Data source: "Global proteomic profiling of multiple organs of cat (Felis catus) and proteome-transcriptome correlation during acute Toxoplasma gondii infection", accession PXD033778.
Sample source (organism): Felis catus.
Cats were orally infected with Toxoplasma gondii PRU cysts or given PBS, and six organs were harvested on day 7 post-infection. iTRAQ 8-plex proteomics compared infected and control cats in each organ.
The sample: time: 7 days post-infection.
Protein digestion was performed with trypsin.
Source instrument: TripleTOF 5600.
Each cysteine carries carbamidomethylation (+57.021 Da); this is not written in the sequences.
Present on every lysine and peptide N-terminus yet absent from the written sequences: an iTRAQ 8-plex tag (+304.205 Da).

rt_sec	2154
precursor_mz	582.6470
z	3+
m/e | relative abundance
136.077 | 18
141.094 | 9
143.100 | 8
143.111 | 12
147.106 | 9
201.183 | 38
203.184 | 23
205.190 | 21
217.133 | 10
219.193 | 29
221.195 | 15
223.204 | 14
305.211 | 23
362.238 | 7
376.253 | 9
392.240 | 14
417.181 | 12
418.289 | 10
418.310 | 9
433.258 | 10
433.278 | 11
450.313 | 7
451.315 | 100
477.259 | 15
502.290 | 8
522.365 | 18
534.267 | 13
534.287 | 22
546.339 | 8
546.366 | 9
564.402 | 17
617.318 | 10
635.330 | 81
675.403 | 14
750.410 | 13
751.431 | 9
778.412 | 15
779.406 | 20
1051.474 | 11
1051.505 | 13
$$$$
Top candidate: SQDPFGDMLK - 99%
Modifications: only the fixed ones; Molecular formula: C63[13C]14H124N18[15N]2O23S; Theoretical neutral mass: 1744.9279 Da; Mass error: -5.0 ppm; Intensity explained: 39%; Backbone bonds with an ion: 5 of 9; Protein match: RNA helicase (DHX58, A0ABI7YE02); Protein's organism: Felis catus; Measured neutral mass: 1744.919 Da
Fragment annotation: {"tag ion": 305.211, "b1": 392.240, "GDML internal": 417.181, "y1": 451.315, "b2-H2O": 502.290, "y2": 564.402, "b3-H2O": 617.318, "b3": 635.330, "b7": 1051.505}